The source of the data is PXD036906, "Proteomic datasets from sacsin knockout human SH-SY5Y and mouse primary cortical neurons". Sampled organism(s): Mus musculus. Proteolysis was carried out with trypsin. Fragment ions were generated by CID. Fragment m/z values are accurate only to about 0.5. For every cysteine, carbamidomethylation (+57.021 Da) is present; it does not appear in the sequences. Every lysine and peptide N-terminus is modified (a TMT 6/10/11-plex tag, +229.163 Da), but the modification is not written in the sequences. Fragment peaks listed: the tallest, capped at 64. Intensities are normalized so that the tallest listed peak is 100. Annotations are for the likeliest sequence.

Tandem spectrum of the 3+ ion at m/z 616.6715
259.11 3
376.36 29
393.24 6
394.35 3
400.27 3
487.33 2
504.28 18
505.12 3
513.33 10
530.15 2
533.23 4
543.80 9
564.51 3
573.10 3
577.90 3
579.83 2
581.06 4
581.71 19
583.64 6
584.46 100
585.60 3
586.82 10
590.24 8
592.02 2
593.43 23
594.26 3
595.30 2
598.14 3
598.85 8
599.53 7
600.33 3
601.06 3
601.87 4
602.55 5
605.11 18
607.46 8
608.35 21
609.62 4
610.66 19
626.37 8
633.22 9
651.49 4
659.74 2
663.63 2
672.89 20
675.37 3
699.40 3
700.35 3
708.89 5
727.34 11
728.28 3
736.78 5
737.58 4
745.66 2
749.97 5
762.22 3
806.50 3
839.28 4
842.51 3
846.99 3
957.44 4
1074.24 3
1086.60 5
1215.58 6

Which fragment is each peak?
y_1 at 376.36 | b_4-H2O or b_9++ at 608.35 | b_10++ at 672.89 | precursor-H2O+++ at 610.66 | y_2 at 504.28 | b_5 at 727.34 | b_3 at 513.33 | y_3 at 633.22 | b_8++ at 543.80 | b_4 at 626.37 | b_9 at 1215.58 | b_8 at 1086.60 | b_11++ at 736.78 | b_7 at 957.44 | y_2 isotope at 505.12 | b_6 at 842.51 | b_5 isotope at 728.28 | b_2 at 400.27

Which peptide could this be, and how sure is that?
VAILTDDEEEQK, near certain, 99%

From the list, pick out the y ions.
y1, y2 and y3.